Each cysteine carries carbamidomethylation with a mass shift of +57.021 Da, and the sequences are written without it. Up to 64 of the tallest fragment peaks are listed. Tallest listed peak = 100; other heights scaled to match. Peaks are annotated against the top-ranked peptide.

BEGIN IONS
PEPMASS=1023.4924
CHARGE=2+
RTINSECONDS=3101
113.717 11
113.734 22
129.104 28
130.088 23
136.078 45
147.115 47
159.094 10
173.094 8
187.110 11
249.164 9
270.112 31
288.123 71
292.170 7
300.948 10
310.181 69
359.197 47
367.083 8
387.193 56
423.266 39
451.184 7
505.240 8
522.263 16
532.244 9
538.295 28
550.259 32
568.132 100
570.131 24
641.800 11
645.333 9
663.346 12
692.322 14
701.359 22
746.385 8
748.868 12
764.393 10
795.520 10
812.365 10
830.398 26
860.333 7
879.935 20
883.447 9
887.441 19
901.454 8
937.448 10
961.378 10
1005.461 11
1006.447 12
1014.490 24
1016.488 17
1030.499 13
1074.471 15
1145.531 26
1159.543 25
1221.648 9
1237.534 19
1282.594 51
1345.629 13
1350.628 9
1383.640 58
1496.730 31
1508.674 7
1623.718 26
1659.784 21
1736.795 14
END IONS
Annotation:
y(1)	147.12
y(2)	310.18
y(3)	423.27
y(4)	538.30
y(5)	701.36
y(6)	887.44
y(7)	1016.49
y(8)	1145.53
y(9)	1282.59
y(9) 2+	641.80
y(10)	1383.64
y(10) 2+	692.32
y(11)	1496.73
y(11) 2+	748.87
y(12)	1659.78
y(12) 2+	830.40
y(13) 2+	879.94
y(14) 2+	937.45
b(2)	173.09
b(3)	288.12
b(4)	387.19
b(5)	550.26
b(6)	663.35
b(7)	764.39
b(8)	901.45
b(9)	1030.50
b(10)	1159.54
b(11)	1345.63
b(13)	1623.72
b(13) 2+	812.37
b(14)	1736.80
y(1)-H2O	129.10
y(1)-NH3	130.09
y(2)-H2O	292.17
b(3)-H2O	270.11
b(5)-H2O	532.24
b(6)-H2O	645.33
b(7)-H2O	746.39
b(8)-H2O	883.45
a(4)	359.20
a(5)	522.26
p-H2O 2+	1014.49
Imm-Y	136.08
Imm-W	159.09
Ranked matches:
1. ATDVYLTHEEWYDLYK | very strong
Share of listed intensity explained: 77%
Bonds covered: 14 of 15
Species: Brochothrix thermosphacta
Observed mass: 2044.970 Da

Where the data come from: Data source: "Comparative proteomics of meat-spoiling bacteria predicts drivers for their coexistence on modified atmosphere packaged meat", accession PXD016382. Conditions of this sample: material: bacterial cells; medium: meat simulation medium; time: exponential growth phase. Digestion was done with trypsin. MS2 spectra: HCD, acquired on Q Exactive HF-X.